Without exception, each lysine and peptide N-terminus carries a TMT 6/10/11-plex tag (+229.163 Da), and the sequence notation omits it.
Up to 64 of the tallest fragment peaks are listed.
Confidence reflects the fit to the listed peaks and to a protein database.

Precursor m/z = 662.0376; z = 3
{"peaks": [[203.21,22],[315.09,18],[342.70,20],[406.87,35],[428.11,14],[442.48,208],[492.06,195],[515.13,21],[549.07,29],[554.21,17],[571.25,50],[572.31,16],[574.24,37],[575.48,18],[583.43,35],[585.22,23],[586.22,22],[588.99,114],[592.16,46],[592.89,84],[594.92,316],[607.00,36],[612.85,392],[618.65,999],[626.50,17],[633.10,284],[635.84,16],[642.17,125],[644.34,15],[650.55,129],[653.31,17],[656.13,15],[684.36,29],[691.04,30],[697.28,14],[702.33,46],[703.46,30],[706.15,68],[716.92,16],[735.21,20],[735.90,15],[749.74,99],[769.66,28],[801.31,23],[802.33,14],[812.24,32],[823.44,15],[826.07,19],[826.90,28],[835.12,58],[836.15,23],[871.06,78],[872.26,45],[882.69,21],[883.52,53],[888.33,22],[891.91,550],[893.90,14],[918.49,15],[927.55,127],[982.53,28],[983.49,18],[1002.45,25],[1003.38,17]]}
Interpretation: AQAALQAVNSVQSGNLAL
Confidence: 0.90
Modified residues: only the fixed ones
Formula: C82[13C]4H147N24[15N]O28
Mass error: -2.1 ppm
Source protein: Polypyrimidine tract-binding protein 1 (PTBP1, P26599)
Position in protein: 147-164
Neutral mass: 1983.091 Da
Specificity: one end was not made by the enzyme
Peaks accounted for:
| m/z | ion |
|---|---|
| 203.21 | y2 |
| 574.24 | y6 |
| 702.33 | y7 |
| 801.31 | y8 |
| 888.33 | y9 |
| 1002.45 | y10 |
| 571.25 | b4 |
| 812.24 | b6 |
| 883.52 | b7 |
| 442.48 | b7^2 |
| 982.53 | b8 |
| 492.06 | b8^2 |
| 549.07 | b9^2 |
| 642.17 | b11^2 |
| 706.15 | b12^2 |
| 749.74 | b13^2 |
| 835.12 | b15^2 |
| 891.91 | b16^2 |
| 583.43 | b10-H2O^2 |
| 633.10 | b11-H2O^2 |
| 572.31 | b4 M+1 |
| 802.33 | y8 M+1 |
| 983.49 | b8 M+1 |
| 1003.38 | y10 M+1 |

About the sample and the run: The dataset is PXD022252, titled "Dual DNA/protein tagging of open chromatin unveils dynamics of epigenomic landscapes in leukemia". Organism(s): Homo sapiens. The sample: material: nuclear lysate; extract: streptavidin enrichment of biotin-tagged chromatin proteins. Enzyme used for proteolysis: trypsin. MS2 spectra: CID, acquired on LTQ Orbitrap. Fragments were measured at unit resolution, so match them within 0.5 m/z.